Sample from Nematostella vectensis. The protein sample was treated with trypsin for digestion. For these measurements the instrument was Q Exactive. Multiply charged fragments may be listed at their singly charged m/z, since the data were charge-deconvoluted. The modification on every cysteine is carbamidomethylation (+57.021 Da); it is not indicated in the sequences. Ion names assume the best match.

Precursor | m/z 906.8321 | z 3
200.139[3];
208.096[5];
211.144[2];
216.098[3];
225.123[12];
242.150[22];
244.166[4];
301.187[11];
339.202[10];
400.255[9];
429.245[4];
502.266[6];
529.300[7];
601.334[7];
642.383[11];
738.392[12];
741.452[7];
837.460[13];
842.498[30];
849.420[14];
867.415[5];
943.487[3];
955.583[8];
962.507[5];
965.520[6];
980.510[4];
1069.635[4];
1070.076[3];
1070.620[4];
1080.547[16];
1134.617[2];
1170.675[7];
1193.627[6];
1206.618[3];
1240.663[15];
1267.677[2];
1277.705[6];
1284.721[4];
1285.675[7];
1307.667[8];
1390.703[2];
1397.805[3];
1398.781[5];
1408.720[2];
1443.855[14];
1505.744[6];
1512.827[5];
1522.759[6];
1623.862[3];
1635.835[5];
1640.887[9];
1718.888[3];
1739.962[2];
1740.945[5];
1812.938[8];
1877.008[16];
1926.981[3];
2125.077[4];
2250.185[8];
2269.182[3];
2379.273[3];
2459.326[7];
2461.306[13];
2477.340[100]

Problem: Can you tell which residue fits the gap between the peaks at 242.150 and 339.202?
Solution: The separation is 97.052, consistent with proline (P) at residue mass 97.053.

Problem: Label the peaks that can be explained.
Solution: 211.144 internal PL, 216.098 internal NT, 225.123 b(2)-NH3, 242.150 b(2), 244.166 y(2), 301.187 y(3), 339.202 b(3), 400.255 y(4), 502.266 internal PLQY, 529.300 y(5), 601.334 internal PLQYV, 642.383 y(6), 738.392 internal PLQYVH, 741.452 y(7), 842.498 y(8), 955.583 y(9), 962.507 b(8)-NH3, 980.510 b(17)-H2O(2+), 1069.635 y(10), 1070.076 y(19)(2+), 1170.675 y(11), 1284.721 y(12), 1397.805 y(13), 1512.827 y(14), 1623.862 y(15)-NH3, 1640.887 y(15), 1739.962 y(16), 1877.008 b(16), 2250.185 y(20)-NH3, 2459.326 y(22)-H2O, 2477.340 y(22)

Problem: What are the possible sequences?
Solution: IQPLQYVHVQDLNTNITVLEVGPK
Certainty: confident

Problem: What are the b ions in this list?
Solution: b2, b3 and b16.